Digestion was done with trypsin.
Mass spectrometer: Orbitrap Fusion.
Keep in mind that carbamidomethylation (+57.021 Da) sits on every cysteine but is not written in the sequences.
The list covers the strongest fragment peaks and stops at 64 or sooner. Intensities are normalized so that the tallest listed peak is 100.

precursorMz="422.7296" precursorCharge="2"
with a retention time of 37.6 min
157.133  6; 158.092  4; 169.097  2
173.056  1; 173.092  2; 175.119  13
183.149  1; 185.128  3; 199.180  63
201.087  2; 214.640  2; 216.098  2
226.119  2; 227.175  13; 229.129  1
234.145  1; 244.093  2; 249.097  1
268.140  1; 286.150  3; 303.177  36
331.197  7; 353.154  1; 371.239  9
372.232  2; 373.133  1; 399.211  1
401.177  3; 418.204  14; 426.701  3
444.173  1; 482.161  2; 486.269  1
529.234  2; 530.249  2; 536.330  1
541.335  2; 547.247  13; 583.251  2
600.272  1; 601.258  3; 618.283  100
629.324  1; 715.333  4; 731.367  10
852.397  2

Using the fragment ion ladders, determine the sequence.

Neutral mass 843.445 Da (precursor m/z 422.7296, 2+).

Reading the y ions from the C-terminus, with water plus a proton (19.018) as the start:
y1 175.119: +156.101 = R
y(n) 303.177: +128.058 = possibly Q, or A + G (order not shown)
y(n) 418.204: +115.027 = D
y(n) 547.247: +129.043 = E
y(n) 618.283: +71.036 = A
y(n) 731.367: +113.084 = L/I
Last y ion to whole peptide (MH+): 113.08 = L/I

Reading, N- to C-terminus: LLAED(128.058 Da)R (unresolved stretches are given as masses). L = Leu or Ile.

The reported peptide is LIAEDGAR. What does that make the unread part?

GA accounts for the 128.058 gap (calc. 128.059).
Its calculated mass is 843.445 Da, and the precursor gives 843.445.

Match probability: 0.99
Peaks accounted for: {"y1-NH3": 158.092, "int(DG)": 173.056, "int(AE-CO)": 173.092, "y1": 175.119, "a2": 199.180, "int(AE)": 201.087, "b2": 227.175, "y2-NH3": 229.129, "int(DGA)": 244.093, "y3-NH3": 286.150, "y3": 303.177, "int(AEDG)": 373.133, "y4-NH3": 401.177, "y4": 418.204, "y5-H2O": 529.234, "y5": 547.247, "y6-H2O": 600.272, "y6-NH3": 601.258, "y6": 618.283, "y7": 731.367}
Likely also present: ALTQHGGDDPVR, charge 3, m/z 422.55; its peaks: b2 185.128, y3 371.239, y4 486.269, y7 715.333, y8 852.397